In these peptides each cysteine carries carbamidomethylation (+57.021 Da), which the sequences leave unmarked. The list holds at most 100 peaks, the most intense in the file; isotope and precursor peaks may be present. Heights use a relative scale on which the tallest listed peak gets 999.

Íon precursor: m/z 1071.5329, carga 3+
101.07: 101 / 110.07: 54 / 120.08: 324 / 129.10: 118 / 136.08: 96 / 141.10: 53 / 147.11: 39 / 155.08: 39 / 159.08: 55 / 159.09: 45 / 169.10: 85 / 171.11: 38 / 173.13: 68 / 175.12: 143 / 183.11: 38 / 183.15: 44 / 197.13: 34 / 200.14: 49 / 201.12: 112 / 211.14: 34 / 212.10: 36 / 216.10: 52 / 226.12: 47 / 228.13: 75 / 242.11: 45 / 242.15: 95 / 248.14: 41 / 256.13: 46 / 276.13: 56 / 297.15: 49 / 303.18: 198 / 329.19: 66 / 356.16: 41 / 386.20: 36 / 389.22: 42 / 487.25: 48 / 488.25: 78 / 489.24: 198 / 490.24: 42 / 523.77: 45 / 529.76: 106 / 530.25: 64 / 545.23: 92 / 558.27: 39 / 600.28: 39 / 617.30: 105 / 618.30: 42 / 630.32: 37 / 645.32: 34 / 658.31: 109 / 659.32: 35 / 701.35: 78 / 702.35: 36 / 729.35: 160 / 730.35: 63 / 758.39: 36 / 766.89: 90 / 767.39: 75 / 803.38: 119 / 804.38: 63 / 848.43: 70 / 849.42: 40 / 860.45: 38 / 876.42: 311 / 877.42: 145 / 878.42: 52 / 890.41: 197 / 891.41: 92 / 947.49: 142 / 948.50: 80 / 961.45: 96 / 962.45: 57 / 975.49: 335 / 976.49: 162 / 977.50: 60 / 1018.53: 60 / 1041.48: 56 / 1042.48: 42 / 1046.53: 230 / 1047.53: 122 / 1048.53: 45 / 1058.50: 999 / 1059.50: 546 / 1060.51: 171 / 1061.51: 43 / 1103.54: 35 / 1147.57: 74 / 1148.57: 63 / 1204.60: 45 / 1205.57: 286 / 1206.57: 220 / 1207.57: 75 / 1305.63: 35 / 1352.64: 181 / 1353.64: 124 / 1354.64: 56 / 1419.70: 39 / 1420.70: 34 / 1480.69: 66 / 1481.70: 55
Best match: DGRSEIAFVATGTNLSLQFFPASWQGEQR
Confidence in the match: very strong
Not ruled out: none
Modified residues: none
Formula: C143H214N40O45
Calculated mass: 3211.5687 Da
Precursor error: +2.5 ppm
Bond coverage: 22 of 28
Protein: Core-binding factor subunit beta (CBFB, Q13951)
Taxon: Homo sapiens
Precursor neutral mass: 3211.577 Da
Residues the ladder does not order: D1-E5, S16-L17, G26-E27
Annotation: 101.07: Q immonium, 120.08: F immonium, 141.10: PA-CO internal, 159.08: TG internal, 159.09: W immonium, 169.10: PA internal, 171.11: VA internal, 173.13: LS-CO internal, 175.12: y1, 183.11: LS-H2O internal, 200.14: NL-CO internal, 201.12: LS internal, 216.10: TN internal, 228.13: NL internal, 242.15: LQ internal, 248.14: QF-CO internal, 256.13: PAS internal, 276.13: QF internal, 303.18: y2, 386.20: GTNL internal, 389.22: LQF internal, 488.25: b9 2+, 489.24: y4, 490.24: y4 13C, 523.77: b10 2+, 529.76: y9 2+, 530.25: y9 2+ 13C, 545.23: b5, 600.28: y5-NH3, 617.30: y5, 618.30: y5 13C, 630.32: a6, 658.31: b6, 659.32: b6 13C, 701.35: b14-H2O 2+, 729.35: b7, 730.35: b7 13C, 766.89: b15 2+, 767.39: b15 2+ 13C, 803.38: y6, 804.38: y6 13C, 848.43: a8, 849.42: a8 13C, 876.42: b8, 877.42: b8 13C, 878.42: b8 13C2, 890.41: y7, 891.41: y7 13C, 947.49: a9, 948.50: a9 13C, 961.45: y8, 962.45: y8 13C, 975.49: b9, 976.49: b9 13C, 977.50: b9 13C2, 1018.53: a10, 1041.48: y9-NH3, 1042.48: y9-NH3 13C, 1046.53: b10, 1047.53: b10 13C, 1048.53: b10 13C2, 1058.50: y9, 1059.50: y9 13C, 1060.51: y9 13C2, 1061.51: y9 13C3, 1147.57: b11, 1148.57: b11 13C, 1204.60: b12, 1205.57: y10, 1206.57: y10 13C, 1207.57: y10 13C2, 1305.63: b13, 1352.64: y11, 1353.64: y11 13C, 1354.64: y11 13C2, 1419.70: b14, 1420.70: b14 13C, 1480.69: y12, 1481.70: y12 13C

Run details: The biological material was derived from Homo sapiens. The sample: material: peripheral blood mononuclear cells; treatment: inflammatory stimulation plus dexamethasone; extract: nuclear proteins; method: Q Exactive LC-MS/MS. Protease used: trypsin. The technique used to fragment the peptides was HCD.